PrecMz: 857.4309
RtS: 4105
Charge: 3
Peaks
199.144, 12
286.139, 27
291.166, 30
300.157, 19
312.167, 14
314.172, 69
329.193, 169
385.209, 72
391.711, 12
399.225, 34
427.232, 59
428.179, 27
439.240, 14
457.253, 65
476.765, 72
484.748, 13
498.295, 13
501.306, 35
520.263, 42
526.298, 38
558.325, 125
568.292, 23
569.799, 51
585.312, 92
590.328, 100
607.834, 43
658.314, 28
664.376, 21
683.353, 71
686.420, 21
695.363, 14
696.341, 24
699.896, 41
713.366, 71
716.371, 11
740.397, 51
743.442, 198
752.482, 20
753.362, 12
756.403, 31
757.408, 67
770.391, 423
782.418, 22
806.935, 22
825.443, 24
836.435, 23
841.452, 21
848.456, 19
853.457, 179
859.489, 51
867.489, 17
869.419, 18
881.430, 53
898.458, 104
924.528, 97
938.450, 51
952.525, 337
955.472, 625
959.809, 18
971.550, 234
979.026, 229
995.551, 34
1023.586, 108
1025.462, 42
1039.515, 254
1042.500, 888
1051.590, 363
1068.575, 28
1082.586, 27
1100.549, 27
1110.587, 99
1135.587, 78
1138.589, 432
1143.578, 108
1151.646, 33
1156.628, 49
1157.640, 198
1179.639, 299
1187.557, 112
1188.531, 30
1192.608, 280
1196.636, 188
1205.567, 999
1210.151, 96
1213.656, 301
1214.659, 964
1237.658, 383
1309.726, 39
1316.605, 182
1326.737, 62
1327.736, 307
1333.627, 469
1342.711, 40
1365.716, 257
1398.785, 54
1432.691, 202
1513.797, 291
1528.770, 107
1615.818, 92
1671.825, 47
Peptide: ADPSQDVRVAVVQYSGQGQQQPGR
Confidence: 0.99
Calculated monoisotopic mass: 2569.2633 Da | Error: +2.9 ppm | Bonds covered: 16 of 23 | Source protein: Collagen alpha-1(VI) chain (Col6a1, Q04857) | Species: Mus musculus | Neutral mass: 2569.271 Da | Residues the ladder does not order: A1-D2, P3-D6, V7-R8, P22-R24
Interpreted peaks:
199.144,int(VV)
312.167,y3-NH3
329.193,y3
428.179,int(DPSQ)
439.240,y4-H2O
457.253,y4
484.748,b9^2
520.263,b10^2
568.292,y5-NH3
569.799,b11^2
585.312,y5
658.314,y12-H2O^2
683.353,b13^2
696.341,y6-NH3
713.366,y6
753.362,y7-NH3
770.391,y7
869.419,b8
881.430,y8-NH3
898.458,y8
938.450,y9-NH3
955.472,y9
979.026,y18^2
1039.515,b10
1042.500,y10
1110.587,a11
1138.589,b11
1187.557,y11-H2O
1188.531,y11-NH3
1192.608,y22^2
1205.567,y11
1237.658,b12
1316.605,y12-NH3
1333.627,y12
1365.716,b13
1432.691,y13
1528.770,b14
1615.818,b15

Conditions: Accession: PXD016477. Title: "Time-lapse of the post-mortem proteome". The sample is from Mus musculus. Recorded for this sample: strain: CBB6F1; material: mandible (dentary); genotype: wild type; treatment: post-mortem at 21 °C; time: 24 h post-mortem. The enzyme used for digestion was trypsin. MS/MS acquired on Q Exactive.